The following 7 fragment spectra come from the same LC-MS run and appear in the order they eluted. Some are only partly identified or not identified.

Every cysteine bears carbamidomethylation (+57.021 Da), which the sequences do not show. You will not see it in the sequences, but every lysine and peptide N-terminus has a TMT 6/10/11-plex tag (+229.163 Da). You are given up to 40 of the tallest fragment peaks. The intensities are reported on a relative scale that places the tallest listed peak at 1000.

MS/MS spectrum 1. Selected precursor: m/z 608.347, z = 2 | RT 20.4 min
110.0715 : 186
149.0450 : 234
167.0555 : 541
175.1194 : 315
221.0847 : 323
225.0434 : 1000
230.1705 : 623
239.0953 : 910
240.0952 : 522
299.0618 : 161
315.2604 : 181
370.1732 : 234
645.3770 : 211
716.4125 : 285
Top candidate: no reliable match

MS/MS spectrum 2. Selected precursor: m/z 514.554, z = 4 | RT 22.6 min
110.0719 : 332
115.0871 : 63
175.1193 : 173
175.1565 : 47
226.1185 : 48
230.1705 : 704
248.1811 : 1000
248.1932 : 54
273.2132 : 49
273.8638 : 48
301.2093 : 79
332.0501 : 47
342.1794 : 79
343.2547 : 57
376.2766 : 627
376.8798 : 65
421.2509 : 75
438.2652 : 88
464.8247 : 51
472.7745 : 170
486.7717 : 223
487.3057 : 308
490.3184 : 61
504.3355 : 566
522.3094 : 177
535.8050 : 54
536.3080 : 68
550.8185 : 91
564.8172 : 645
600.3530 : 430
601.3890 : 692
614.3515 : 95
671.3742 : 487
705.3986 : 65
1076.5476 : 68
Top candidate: unassigned

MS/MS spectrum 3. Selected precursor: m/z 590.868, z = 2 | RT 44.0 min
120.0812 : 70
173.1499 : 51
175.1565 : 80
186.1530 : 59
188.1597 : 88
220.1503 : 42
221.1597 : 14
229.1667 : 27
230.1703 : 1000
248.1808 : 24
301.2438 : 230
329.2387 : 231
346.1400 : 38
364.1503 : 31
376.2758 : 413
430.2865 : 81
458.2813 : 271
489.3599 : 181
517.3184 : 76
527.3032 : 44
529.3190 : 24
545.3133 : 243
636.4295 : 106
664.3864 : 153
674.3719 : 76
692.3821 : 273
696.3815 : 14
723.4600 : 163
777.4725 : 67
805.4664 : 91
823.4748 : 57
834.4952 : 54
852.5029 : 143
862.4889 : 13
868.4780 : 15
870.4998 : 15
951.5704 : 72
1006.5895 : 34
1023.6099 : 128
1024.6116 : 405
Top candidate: unidentified

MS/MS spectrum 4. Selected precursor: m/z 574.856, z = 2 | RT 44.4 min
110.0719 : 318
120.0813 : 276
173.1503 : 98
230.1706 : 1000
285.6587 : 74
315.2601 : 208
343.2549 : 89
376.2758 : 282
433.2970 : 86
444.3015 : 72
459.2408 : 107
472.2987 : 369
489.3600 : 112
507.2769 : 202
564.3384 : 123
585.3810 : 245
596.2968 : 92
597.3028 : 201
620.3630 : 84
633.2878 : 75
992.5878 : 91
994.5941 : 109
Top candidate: unknown

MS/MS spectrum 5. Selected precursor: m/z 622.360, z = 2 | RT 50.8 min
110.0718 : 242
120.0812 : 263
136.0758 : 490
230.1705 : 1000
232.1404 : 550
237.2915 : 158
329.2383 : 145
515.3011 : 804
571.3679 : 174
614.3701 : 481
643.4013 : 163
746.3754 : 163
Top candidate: VLEALAADGR [moderate, 80%]
Identified fragments: 230.1705 = tag ion, 232.1404 = y2, 571.3679 = b3, 329.2383 = b1

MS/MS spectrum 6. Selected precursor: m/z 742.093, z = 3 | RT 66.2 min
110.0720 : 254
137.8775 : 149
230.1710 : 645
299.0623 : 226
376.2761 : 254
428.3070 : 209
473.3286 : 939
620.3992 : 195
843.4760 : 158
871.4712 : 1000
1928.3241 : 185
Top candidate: VVAENEIVVGDHLFPK [strong, 90%]
Identified fragments: 871.4712 = b6, 473.3286 = y2, 230.1710 = tag ion, 110.0720 = immonium H, 376.2761 = y1, 428.3070 = b2, 620.3992 = y3, 843.4760 = a6

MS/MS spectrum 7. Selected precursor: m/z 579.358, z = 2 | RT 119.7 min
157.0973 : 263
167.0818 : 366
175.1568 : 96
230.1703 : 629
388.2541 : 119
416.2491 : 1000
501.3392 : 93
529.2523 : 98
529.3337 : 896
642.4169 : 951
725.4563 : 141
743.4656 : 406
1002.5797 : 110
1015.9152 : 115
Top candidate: unassigned

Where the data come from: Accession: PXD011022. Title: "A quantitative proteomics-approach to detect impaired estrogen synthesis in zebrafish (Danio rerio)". The sample was taken from Danio rerio. Recorded for this sample: material: liver; time: 21 days exposure. The proteins had been digested by trypsin. Instrument for these spectra: Q Exactive.